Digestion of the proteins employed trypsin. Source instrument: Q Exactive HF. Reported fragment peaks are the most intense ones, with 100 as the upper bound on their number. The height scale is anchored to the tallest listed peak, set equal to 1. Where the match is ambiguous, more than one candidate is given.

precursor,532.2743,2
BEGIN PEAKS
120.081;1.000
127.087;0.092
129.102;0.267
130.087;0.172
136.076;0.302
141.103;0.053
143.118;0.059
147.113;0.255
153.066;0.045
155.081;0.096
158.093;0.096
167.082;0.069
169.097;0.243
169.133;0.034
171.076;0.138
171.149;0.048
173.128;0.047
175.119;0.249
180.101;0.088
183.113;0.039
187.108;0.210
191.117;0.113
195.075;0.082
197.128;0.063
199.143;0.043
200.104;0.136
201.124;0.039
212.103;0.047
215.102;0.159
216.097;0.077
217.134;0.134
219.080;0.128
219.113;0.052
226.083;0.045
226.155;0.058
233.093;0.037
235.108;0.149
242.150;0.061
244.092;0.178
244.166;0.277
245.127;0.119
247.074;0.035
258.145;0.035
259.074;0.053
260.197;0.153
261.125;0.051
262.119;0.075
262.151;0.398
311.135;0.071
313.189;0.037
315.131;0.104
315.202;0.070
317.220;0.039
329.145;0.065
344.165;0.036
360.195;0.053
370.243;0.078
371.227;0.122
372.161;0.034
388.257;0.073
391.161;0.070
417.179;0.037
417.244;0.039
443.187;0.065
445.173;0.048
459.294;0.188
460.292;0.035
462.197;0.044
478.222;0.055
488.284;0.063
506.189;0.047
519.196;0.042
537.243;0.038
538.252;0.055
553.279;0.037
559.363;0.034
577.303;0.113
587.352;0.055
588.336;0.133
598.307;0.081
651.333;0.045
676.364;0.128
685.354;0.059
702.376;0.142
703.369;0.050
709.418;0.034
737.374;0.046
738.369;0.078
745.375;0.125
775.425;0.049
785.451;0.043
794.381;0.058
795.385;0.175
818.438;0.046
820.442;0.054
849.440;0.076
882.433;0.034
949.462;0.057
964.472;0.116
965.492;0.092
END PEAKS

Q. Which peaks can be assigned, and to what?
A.
147.113,y1 +K
260.197,y2 +L
388.257,y3 +Q
459.294,y4 +A
588.336,y5 +E
702.376,y6 +N
849.440,y7 +F
964.472,y8 +D
215.102,b2 +VD
129.102,y1-H2O
130.087,y1-NH3
370.243,y3-H2O
371.227,y3-NH3
685.354,y6-NH3
344.165,b3-H2O
187.108,a2
311.135,internal EAQ-H2O
313.189,internal AQL
315.131,internal NEA
329.145,internal EAQ
391.161,internal FNE
443.187,internal NEAQ
462.197,internal FNEA
506.189,internal DFNE
120.081,immonium F

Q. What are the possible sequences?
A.
* VDFNEAQLK: very high, 99%